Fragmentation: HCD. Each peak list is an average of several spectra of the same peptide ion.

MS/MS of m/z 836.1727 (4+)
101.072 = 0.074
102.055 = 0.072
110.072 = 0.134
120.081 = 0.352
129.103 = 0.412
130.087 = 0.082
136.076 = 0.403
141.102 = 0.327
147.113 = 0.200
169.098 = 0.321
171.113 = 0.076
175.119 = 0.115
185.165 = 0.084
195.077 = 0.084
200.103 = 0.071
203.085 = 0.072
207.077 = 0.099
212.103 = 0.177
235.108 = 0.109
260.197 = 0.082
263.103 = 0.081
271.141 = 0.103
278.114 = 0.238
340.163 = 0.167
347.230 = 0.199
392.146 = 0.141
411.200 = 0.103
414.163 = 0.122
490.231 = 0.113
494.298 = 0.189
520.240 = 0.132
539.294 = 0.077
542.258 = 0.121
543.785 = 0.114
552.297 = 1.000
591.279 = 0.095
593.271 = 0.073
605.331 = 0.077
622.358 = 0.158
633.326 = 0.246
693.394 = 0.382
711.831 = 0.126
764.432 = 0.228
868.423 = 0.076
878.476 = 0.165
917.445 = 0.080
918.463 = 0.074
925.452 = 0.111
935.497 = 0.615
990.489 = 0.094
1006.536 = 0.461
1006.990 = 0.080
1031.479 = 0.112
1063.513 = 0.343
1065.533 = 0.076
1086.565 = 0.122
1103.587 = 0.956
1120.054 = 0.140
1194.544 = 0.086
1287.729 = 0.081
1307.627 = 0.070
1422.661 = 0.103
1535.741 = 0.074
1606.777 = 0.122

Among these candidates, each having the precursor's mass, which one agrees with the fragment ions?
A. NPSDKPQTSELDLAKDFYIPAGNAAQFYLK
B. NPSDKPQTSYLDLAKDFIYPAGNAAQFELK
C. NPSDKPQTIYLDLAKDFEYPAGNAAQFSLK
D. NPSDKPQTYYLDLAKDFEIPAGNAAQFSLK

D fits best.

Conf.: confident, 98%
Fragment assignments: y1 +K (147.113) | y2 +L (260.197) | y3 +S (347.230) | y4 +F (494.298) | y5 +Q (622.358) | y6 +A (693.394) | y7 +A (764.432) | y8 +N (878.476) | y9 +G (935.497) | y10 +A (1006.536) | y11 +P (1103.587) | y11²⁺ (552.297) | b2 +NP (212.103) | b4 +SD (414.163) | b5 +K (542.258) | b8 +PQT (868.423) | b9 +Y (1031.479) | b10 +Y (1194.544) | b11 +L (1307.627) | b12 +D (1422.661) | b12²⁺ (711.831) | b13 +L (1535.741) | b14 +A (1606.777) | b16²⁺ +KD (925.452) | b18²⁺ +FE (1063.513) | b19²⁺ +I (1120.054) | y1-H2O (129.103) | y1-NH3 (130.087) | y5-NH3 (605.331) | y9-NH3 (918.463) | y11-NH3 (1086.565) | y11-NH3²⁺ (543.785) | b2-NH3 (195.077) | a3 (271.141) | internal PA-CO (141.102) | internal PA (169.098) | internal AQ (200.103) | internal FS (235.108) | internal DF (263.103) | internal PAGN (340.163) | internal DFE (392.146) | internal PAGNA (411.200) | internal PQTY (490.231) | internal KDFE (520.240) | immonium Q (101.072) | immonium E (102.055) | immonium F (120.081) | immonium Y (136.076)